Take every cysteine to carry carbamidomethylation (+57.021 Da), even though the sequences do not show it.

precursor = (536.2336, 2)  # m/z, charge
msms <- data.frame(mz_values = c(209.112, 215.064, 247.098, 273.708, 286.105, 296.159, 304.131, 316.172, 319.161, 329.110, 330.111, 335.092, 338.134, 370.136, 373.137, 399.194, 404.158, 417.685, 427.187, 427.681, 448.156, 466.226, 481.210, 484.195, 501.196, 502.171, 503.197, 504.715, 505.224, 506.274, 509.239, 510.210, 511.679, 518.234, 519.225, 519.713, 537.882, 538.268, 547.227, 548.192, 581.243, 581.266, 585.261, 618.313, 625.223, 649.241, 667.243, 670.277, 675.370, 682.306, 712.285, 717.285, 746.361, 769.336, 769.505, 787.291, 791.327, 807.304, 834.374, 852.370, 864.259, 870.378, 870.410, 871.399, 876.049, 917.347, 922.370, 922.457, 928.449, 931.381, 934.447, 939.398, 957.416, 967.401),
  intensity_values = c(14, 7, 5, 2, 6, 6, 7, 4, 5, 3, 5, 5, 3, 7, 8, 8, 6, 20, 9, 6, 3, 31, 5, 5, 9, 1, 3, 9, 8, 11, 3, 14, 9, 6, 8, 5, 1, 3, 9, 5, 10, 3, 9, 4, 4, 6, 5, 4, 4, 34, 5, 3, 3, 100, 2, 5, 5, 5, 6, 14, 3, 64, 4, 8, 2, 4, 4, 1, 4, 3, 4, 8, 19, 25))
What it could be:
  NSTSTDFDGK [confident, 99%]
Chemical formula: C43H66N12O20
Calculated mass: 1070.4516 Da
Precursor mass error: +0.9 ppm
Bonds covered: 7 of 9
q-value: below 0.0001
Species: Flavobacterium johnsoniae
Residues whose order the peaks leave open: D8-K10
Marked peaks: 319.16 = y3; 466.23 = y4; 581.27 = y5; 682.31 = y6; 769.34 = y7; 870.38 = y8; 957.42 = y9; 852.37 = y8-H2O; 427.19 = y8-NH3++; 939.40 = y9-H2O; 286.11 = b3-NH3; 373.14 = b4-NH3

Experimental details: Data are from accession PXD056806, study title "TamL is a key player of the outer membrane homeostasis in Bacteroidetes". Sample origin: Flavobacterium johnsoniae. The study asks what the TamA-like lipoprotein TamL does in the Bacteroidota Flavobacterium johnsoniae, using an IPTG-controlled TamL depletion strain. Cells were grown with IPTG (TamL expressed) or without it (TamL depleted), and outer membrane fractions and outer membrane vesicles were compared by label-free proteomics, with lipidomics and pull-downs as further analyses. Experimental condition: medium: CYE medium. Digest: trypsin. Acquisition was done on timsTOF Pro.